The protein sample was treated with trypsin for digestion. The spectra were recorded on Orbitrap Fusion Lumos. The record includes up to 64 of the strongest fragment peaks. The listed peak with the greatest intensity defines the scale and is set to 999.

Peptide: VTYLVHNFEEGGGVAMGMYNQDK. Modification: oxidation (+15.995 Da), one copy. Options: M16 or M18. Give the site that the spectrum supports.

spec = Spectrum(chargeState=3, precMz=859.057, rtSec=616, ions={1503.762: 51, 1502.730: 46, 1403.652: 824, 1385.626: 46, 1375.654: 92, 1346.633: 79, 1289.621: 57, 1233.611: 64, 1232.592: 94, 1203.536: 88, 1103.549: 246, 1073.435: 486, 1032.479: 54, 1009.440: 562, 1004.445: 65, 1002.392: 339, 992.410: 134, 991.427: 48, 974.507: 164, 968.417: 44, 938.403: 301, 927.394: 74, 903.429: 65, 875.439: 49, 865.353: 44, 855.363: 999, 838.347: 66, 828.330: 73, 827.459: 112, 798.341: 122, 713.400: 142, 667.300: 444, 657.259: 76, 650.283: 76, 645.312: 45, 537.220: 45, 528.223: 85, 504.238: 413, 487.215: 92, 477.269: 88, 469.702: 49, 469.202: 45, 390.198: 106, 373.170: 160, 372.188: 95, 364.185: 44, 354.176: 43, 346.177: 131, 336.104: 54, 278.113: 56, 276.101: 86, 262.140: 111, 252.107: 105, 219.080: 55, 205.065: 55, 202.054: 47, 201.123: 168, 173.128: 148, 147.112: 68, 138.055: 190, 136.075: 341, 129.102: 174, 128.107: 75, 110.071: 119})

The assignment to M16 agrees with y6 at 798.341 and y7 at 855.363, while the assignment to M18 does not. Position of the modification: M16. Written out: VTYLVHNFEEGGGVAM(ox)GMYNQDK.

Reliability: very high
Marked peaks: y7 at 855.363, b13 at 1403.652, y9-CH4SO at 1009.440, y9 at 1073.435, y5 at 667.300, y4 at 504.238, imm. Y at 136.075, y8 at 1002.392, y8-CH4SO at 938.403, b9 at 1103.549, y1-H2O at 129.102, b2 at 201.123, b8 at 974.507, y3-NH3 at 373.170, a2 at 173.128, b6 at 713.400, b3-H2O at 346.177, y6 at 798.341, imm. H at 110.071, y2 at 262.140, y3 at 390.198, HN internal at 252.107, y3-H2O at 372.188, b10 at 1232.592, y4-NH3 at 487.215, a13 at 1375.654, b4 at 477.269, AM(ox)G internal at 276.101, y9-H2O(2+) at 528.223, b12 at 1346.633, y5-NH3 at 650.283, y1 at 147.112, y7-NH3 at 838.347, b11 at 1289.621, YN internal at 278.113, M(ox)G internal at 205.065, AM(ox) internal at 219.080, M(ox)GM internal at 336.104, b14 at 1502.730, b11(2+) at 645.312, y9(2+) at 537.220, b3 at 364.185